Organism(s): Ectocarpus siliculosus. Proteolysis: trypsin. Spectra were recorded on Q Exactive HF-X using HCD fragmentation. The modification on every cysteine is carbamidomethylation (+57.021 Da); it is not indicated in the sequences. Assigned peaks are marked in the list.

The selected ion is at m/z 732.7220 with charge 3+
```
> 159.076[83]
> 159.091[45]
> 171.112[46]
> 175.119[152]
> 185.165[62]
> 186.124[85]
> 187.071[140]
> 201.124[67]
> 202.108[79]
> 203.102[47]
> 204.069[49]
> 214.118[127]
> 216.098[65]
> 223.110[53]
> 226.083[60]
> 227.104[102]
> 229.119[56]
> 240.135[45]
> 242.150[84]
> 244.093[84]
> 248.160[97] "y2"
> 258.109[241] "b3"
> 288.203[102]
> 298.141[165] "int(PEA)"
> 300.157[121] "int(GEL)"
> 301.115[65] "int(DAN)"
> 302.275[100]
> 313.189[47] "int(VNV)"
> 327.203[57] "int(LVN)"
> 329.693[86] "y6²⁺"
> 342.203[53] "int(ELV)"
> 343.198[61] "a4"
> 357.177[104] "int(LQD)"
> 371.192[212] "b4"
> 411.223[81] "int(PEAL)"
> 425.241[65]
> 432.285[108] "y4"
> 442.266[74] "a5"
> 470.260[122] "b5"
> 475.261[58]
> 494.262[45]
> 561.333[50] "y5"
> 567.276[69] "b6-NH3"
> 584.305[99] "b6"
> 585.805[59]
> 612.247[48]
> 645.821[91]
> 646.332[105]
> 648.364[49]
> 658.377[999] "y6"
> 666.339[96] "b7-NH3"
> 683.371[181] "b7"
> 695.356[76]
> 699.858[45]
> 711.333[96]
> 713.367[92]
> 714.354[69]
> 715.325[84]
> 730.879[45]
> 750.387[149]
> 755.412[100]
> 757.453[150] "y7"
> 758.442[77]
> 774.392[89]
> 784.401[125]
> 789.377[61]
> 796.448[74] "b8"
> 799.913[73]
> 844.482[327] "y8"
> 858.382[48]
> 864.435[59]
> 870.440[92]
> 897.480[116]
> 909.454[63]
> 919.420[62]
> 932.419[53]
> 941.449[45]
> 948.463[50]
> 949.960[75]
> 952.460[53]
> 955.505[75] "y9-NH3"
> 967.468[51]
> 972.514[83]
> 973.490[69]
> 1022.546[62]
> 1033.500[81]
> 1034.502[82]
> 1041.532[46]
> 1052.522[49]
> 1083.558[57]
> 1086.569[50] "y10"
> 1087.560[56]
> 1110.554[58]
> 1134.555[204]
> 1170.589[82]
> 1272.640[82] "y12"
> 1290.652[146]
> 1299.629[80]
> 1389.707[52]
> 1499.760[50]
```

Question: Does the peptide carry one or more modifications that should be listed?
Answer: No modification to report.

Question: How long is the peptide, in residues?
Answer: Peptide length = 21 residues.

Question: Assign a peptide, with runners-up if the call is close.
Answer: AGELVNVLQDANQSVPEALTK, 99%
Likely interfering peptide: YSQGNVSAVGVTYDGHTALTR [z=3] - y1 = 175.119 | y7 = 755.412 | y8 = 870.440 | y9 = 1033.500 | y10 = 1134.555 | y12 = 1290.652 | y13 = 1389.707